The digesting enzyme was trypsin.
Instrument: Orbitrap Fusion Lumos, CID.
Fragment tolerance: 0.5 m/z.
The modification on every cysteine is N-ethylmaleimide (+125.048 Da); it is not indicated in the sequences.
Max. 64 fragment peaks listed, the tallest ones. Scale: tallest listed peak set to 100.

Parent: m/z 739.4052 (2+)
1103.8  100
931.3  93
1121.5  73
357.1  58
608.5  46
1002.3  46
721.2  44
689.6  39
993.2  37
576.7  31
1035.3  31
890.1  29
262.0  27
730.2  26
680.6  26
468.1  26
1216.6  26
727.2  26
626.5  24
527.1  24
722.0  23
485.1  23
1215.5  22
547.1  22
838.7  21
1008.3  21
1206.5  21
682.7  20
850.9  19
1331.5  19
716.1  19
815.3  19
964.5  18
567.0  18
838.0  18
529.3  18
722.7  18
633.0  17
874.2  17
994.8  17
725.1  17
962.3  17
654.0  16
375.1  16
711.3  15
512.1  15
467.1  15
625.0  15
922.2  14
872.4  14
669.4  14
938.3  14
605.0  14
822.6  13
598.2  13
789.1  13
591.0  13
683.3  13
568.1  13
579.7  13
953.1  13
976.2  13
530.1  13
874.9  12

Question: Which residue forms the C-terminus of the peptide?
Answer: Residue: lysine (K).

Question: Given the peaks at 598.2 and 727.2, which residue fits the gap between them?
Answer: Gap 129.0: glutamate (E), residue mass 129.0.

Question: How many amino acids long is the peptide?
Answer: It has 13 residues.

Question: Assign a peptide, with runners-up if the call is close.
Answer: FNITAGFELQPLK - secure

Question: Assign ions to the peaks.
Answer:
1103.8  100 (y10)
931.3  93 (y8)
1121.5  73 (b10)
357.1  58 (y3)
608.5  46 (y11++)
1002.3  46 (y9)
721.2  44 (?)
689.6  39 (?)
993.2  37 (b9)
576.7  31 (?)
1035.3  31 (?)
890.1  29 (?)
262.0  27 (b2)
730.2  26 (prec-H2O++)
680.6  26 (?)
468.1  26 (y4-NH3)
1216.6  26 (y11)
727.2  26 (y6)
626.5  24 (?)
527.1  24 (?)
722.0  23 (?)
485.1  23 (y4)
1215.5  22 (?)
547.1  22 (b5)
838.7  21 (?)
1008.3  21 (?)
1206.5  21 (?)
682.7  20 (?)
850.9  19 (?)
1331.5  19 (b12)
716.1  19 (?)
815.3  19 (?)
964.5  18 (?)
567.0  18 (?)
838.0  18 (?)
529.3  18 (b5-H2O)
722.7  18 (?)
633.0  17 (?)
874.2  17 (y7)
994.8  17 (?)
725.1  17 (?)
962.3  17 (?)
654.0  16 (?)
375.1  16 (b3)
711.3  15 (?)
512.1  15 (?)
467.1  15 (y4-H2O)
625.0  15 (?)
922.2  14 (?)
872.4  14 (?)
669.4  14 (?)
938.3  14 (?)
605.0  14 (?)
822.6  13 (?)
598.2  13 (y5)
789.1  13 (?)
591.0  13 (?)
683.3  13 (?)
568.1  13 (?)
579.7  13 (?)
953.1  13 (?)
976.2  13 (?)
530.1  13 (?)
874.9  12 (?)